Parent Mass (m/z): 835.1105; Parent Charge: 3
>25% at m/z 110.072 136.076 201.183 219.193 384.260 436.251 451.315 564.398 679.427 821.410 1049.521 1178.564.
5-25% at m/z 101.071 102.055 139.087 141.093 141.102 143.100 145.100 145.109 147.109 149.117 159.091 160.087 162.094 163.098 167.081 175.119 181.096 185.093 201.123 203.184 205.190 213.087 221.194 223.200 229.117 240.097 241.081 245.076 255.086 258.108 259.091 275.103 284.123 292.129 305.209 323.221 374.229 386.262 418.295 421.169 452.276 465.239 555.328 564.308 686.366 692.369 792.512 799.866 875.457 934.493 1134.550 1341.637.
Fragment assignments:
y1: 451.315
y2: 564.398
y3: 679.427
y4: 792.512
b1: 436.251
b2: 564.308
b3: 692.369
b4: 821.410
b5: 934.493
b6: 1049.521
b7: 1178.564
b8: 1341.637
internal-EYQ: 421.169
imm Q: 101.071
imm E: 102.055
imm Y: 136.076
Ranking:
1. [iTRAQ8plex]-MQQQ[Deamidated]LDEYQELLDIK[iTRAQ8plex] (98%)
Mods: an iTRAQ 8-plex tag on the N-terminus, deamidation on Q4 and an iTRAQ 8-plex tag on K15
Molecular formula: C96[13C]14H179N25[15N]2O36S
Monoisotopic mass: 2502.3137 Da
Mass error: -1.6 ppm
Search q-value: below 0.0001
Protein: Prelamin-A/C (LMNA, P02545)
Residues: 352-366
Organism: Homo sapiens
Neutral mass: 2502.310 Da

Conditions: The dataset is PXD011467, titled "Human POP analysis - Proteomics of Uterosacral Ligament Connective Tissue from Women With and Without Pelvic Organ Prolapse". Derived from Homo sapiens. Tissue ground in liquid nitrogen, extracted in SDS/DTT/Tris buffer at 95 °C with sonication, tryptic digestion, iTRAQ labelling, LC-MS/MS on a Q Exactive. Recorded for this sample: material: uterosacral ligament connective tissue. Enzyme used for proteolysis: trypsin. The instrument used was Q Exactive.